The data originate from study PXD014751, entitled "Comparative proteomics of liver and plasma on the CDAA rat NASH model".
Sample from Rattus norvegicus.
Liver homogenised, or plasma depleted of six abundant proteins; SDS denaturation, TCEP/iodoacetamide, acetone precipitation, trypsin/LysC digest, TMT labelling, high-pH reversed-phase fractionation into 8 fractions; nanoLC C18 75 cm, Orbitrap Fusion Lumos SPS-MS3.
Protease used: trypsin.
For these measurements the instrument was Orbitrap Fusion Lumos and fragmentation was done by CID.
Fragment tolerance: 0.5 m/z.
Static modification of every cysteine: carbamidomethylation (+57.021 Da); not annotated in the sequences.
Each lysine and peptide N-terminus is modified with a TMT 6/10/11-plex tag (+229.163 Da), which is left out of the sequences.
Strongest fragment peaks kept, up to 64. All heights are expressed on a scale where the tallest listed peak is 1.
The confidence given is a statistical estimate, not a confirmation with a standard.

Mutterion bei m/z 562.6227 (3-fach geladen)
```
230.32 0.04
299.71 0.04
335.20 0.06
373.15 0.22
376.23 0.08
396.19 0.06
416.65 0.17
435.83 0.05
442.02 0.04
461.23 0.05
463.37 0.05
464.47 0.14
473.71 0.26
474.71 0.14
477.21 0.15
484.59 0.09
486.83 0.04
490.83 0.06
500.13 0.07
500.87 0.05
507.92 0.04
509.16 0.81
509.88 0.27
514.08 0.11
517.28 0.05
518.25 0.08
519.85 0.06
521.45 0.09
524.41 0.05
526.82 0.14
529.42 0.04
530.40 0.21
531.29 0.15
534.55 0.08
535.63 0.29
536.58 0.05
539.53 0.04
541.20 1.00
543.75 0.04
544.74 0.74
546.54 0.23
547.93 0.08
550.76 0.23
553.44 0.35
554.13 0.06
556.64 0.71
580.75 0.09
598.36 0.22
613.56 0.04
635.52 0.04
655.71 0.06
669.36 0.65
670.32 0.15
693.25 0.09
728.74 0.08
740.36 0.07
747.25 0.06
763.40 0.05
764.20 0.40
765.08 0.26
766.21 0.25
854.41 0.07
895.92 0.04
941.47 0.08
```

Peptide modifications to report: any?
Yes, the peptide is modified: oxidation on M5.

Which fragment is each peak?
- b8(2+), 509.16
- y10(2+), 544.74
- p-18(3+), 556.64
- y6, 669.36
- b7(2+), 473.71
- b4, 598.36
- b5(2+), 373.15
- b6(2+), 416.65
- y6+i, 670.32
- y9, 941.47
- a2, 376.23
- y8, 854.41
- y7, 740.36
- b3, 461.23
- y11(2+), 613.56

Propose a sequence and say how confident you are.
{"SSGHM(+15.99)SNAPGVQIR": "very high, 99%"}

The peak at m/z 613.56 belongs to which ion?
Ion y11(2+) is the peak at m/z 613.56: the last 11 residues (HMSNAPGVQIR), charge 2+.

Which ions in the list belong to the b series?
b3, b4, b5, b6, b7 and b8.